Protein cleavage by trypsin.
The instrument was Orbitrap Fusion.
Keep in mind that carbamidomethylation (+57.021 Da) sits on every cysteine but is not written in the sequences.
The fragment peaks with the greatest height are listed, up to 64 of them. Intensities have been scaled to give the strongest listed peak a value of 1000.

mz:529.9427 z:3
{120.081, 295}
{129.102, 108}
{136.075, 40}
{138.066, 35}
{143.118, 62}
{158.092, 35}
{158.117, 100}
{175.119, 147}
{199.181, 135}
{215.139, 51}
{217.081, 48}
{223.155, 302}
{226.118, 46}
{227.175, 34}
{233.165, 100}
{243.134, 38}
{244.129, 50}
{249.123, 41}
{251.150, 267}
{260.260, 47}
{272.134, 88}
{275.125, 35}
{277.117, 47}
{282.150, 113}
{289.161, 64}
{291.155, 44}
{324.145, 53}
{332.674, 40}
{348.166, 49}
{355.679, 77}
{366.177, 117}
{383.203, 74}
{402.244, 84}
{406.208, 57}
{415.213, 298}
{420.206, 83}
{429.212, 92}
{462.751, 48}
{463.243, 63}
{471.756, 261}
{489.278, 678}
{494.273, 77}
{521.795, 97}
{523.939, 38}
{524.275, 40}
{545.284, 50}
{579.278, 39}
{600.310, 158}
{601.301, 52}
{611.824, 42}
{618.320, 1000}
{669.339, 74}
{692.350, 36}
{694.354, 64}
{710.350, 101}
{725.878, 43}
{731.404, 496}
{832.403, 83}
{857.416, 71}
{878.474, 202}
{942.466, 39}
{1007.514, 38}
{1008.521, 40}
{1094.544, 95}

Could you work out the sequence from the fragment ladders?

The precursor ion (m/z 529.9427, charge 3+) has a neutral mass of 1586.806 Da.

y series (read from the C-terminus; start 19.018, water plus a proton):
y1 175.119: +156.101 = R
y2 289.161: +114.042 = N
y3 402.244: +113.083 = L/I
y4 489.278: +87.034 = S
y5 618.320: +129.042 = E
y6 731.404: +113.084 = L/I
y7 878.474: +147.070 = F
y8 1007.514: +129.040 = E
y9 1094.544: +87.030 = S
Step from the last y ion to MH+: 493.27 = a gap, left open

Reading from the N-terminal end, the b series starts at a proton (1.007):
b2 251.150: +250.143 = maybe H + L/I; order not shown
b3 366.177: +115.027 = D
b4 494.273: +128.096 = K
b6 710.350: +216.077 = maybe D + T, or E + S; order not shown
b7 857.416: +147.066 = F

Sequence with mass gaps: [250.143 Da]DKSEFLESLNR. L is written for L/I.

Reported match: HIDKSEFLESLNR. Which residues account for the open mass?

HI weighs 250.143, for the gap of 250.143.
Peptide mass: 1586.805 Da (calculated).

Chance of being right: 99%
Fragment ions: 120.08 immonium F; 158.09 y1-NH3; 175.12 y1; 215.14 LE-CO internal; 217.08 SE internal; 223.16 a2; 243.13 LE internal; 244.13 DK internal; 249.12 EF-CO internal; 251.15 b2; 272.13 y2-NH3; 277.12 EF internal; 282.15 b5-H2O^2+; 289.16 y2; 291.16 b5^2+; 348.17 b3-H2O; 355.68 b6^2+; 366.18 b3; 402.24 y3; 420.21 b7-H2O^2+; 429.21 b7^2+; 489.28 y4; 494.27 b4; 523.94 parent-H2O^3+; 524.28 parent-H2O^3+ isotope; 600.31 y5-H2O; 611.82 y10^2+; 618.32 y5; 669.34 y11^2+; 710.35 b6; 725.88 y12^2+; 731.40 y6; 857.42 b7; 878.47 y7; 1007.51 y8; 1008.52 y8 isotope; 1094.54 y9